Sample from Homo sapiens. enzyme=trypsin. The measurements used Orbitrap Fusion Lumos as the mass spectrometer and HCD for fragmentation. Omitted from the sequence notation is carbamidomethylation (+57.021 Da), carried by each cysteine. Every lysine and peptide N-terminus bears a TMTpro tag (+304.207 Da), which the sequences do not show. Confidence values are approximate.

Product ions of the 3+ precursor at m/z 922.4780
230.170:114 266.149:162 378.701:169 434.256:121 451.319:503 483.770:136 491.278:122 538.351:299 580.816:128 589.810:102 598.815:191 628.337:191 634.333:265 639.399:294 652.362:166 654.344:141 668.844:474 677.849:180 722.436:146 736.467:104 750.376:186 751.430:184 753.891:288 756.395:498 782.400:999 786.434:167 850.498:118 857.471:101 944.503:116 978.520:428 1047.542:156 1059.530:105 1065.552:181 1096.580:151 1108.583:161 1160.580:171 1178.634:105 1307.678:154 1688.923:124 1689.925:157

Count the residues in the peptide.
20 residues long.

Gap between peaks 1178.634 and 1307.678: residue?
Delta = 129.044; match: glutamate (E) (residue mass 129.043).

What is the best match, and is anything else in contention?
QDSFPVSLEQAVTDSAM(+15.99)TSK, probability 99%

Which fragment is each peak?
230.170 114 none
266.149 162 none
378.701 169 none
434.256 121 none
451.319 503 y(1)
483.770 136 none
491.278 122 none
538.351 299 y(2)
580.816 128 none
589.810 102 none
598.815 191 none
628.337 191 none
634.333 265 none
639.399 294 y(3)
652.362 166 none
654.344 141 int. PVSLEQ
668.844 474 none
677.849 180 none
722.436 146 y(4)-CH4SO
736.467 104 none
750.376 186 none
751.430 184 none
753.891 288 none
756.395 498 none
782.400 999 b(4)
786.434 167 y(4)
850.498 118 none
857.471 101 y(5)
944.503 116 y(6)
978.520 428 b(6)
1047.542 156 b(7)-H2O
1059.530 105 y(7)
1065.552 181 b(7)
1096.580 151 y(8)-CH4SO
1108.583 161 none
1160.580 171 y(8)
1178.634 105 b(8)
1307.678 154 b(9)
1688.923 124 none
1689.925 157 none

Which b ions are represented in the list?
b4, b6, b7, b8 and b9.

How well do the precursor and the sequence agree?
Calc. m/z 922.4768, error +1.3 ppm.

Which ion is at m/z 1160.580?
For m/z 1160.580, the assignment is y(8): the last 8 residues (TDSAMTSK), charge 1+.

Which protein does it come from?
Microtubule-associated protein 2 (MAP2, P11137), residues 496 to 515.